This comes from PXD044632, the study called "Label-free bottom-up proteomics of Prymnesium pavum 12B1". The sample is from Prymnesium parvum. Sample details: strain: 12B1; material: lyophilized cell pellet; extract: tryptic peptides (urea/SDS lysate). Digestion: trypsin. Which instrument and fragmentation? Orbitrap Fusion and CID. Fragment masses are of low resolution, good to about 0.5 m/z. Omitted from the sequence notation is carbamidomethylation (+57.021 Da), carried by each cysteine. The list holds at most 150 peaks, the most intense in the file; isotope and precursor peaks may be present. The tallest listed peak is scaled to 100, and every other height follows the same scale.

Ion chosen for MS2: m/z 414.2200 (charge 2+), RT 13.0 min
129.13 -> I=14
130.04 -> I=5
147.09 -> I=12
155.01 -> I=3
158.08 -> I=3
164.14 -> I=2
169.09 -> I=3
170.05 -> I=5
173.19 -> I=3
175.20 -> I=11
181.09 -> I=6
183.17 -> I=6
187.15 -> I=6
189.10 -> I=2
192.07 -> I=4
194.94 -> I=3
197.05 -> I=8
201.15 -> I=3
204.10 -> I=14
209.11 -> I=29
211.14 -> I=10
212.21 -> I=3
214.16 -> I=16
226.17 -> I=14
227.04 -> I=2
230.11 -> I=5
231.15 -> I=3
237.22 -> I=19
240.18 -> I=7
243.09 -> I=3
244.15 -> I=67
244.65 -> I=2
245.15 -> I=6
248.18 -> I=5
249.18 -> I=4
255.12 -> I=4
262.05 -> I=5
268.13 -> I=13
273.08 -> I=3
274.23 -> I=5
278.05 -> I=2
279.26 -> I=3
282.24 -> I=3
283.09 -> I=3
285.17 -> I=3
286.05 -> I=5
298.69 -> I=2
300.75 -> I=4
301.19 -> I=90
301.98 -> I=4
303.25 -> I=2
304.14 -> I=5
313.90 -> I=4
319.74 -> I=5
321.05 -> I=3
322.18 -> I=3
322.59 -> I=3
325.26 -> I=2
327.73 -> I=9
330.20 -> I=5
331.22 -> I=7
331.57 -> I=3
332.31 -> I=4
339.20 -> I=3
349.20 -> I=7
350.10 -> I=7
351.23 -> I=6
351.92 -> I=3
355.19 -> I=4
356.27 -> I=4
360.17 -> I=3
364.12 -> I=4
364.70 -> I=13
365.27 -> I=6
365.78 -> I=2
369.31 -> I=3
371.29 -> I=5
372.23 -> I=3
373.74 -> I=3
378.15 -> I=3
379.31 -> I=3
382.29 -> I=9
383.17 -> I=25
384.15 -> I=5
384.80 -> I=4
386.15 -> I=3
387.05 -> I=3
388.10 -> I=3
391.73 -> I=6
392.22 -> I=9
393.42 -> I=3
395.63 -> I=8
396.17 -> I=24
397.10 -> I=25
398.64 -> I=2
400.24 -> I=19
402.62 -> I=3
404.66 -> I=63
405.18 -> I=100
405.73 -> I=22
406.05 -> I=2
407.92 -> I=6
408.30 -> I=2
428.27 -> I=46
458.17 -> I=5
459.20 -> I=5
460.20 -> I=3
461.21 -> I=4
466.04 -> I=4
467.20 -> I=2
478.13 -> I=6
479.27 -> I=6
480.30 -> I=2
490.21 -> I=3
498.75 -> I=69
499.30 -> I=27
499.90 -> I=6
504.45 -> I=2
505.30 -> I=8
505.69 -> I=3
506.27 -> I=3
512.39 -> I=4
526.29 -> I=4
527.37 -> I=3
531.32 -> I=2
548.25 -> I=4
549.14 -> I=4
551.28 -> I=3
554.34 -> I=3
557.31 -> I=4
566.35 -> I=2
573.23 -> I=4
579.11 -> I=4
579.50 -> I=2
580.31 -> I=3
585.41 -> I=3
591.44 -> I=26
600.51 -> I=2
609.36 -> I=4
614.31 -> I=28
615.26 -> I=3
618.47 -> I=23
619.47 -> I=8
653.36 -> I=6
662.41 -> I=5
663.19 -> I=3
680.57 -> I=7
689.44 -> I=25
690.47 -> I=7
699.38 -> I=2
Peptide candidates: {"VNGEPVGR": "99%"}
Formula: C34H58N12O12
Matched intensity: 22%
Cleavages seen: 5 of 7
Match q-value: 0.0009
Source protein: PH domain-containing protein (AB1Y20_004826, A0AB34IZV7)
Protein positions: 294-301
Measured neutral mass: 826.425 Da
Order not shown by the fragments: G3-E4, V6-G7
Assigned peaks: 175.20 is y1+ | 331.22 is y3+ | 428.27 is y4+ | 614.31 is y6+ | 364.70 is y7++ | 214.16 is b2+ | 400.24 is b4+ | 653.36 is b7+ | 197.05 is b2-NH3+ | 382.29 is b4-H2O+ | 383.17 is b4-NH3+ | 405.18 is precursor-H2O++ | 384.15 is b4-NH3+ M+1 | 615.26 is y6+ M+1